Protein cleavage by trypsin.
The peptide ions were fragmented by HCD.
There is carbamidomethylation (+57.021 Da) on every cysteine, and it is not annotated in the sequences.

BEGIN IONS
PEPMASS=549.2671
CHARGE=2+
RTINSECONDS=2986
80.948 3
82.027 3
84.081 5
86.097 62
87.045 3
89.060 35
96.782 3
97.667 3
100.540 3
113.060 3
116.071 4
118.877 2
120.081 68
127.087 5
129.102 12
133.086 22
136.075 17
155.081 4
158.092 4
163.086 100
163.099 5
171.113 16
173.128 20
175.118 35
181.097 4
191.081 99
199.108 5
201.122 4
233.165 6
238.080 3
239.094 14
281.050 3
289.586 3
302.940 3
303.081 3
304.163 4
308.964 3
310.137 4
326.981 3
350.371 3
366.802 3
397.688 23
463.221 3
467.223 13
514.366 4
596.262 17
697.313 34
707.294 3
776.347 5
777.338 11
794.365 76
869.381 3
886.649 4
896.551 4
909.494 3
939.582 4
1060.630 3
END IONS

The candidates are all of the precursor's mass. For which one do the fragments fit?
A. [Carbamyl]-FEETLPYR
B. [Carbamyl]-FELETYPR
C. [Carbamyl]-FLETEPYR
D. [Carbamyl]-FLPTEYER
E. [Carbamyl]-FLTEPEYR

D, namely [Carbamyl]-FLPTEYER.

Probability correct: 0.99
Marked peaks: [(175.118, "y1 +R"), (467.223, "y3 +YE"), (596.262, "y4 +E"), (697.313, "y5 +T"), (397.688, "y6++ +P"), (191.081, "b1 +[Carbamyl]-F"), (304.163, "b2 +L"), (794.365, "b6"), (158.092, "y1-NH3"), (777.338, "y6-NH3"), (776.347, "b6-H2O"), (163.086, "a1"), (171.113, "int(PT-CO)"), (181.097, "int(PT-H2O)"), (199.108, "int(PT)"), (86.097, "Imm-L/I"), (120.081, "Imm-F"), (136.075, "Imm-Y")]